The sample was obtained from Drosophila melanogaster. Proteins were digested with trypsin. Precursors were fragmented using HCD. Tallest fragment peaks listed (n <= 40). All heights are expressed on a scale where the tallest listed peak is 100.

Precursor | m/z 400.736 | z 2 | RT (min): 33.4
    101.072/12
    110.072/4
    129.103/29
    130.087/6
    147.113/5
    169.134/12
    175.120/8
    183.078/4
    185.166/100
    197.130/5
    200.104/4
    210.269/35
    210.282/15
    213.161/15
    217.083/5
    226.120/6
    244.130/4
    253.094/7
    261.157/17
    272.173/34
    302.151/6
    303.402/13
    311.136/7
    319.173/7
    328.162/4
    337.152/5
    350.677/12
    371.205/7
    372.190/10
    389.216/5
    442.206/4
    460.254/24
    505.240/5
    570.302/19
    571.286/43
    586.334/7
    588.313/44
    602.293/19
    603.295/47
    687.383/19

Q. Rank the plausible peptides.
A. LVQAQNK, confident, 99%

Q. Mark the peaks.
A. {"y1": 147.11, "y2": 261.16, "y3": 389.22, "y4": 460.25, "y5": 588.31, "y6": 687.38, "b2": 213.16, "y1-H2O": 129.10, "y1-NH3": 130.09, "y2-NH3": 244.13, "y3-H2O": 371.21, "y3-NH3": 372.19, "y5-NH3": 571.29, "a2": 185.17, "int QA": 200.10, "int QAQ": 328.16, "int QAQN": 442.21, "imm Q": 101.07}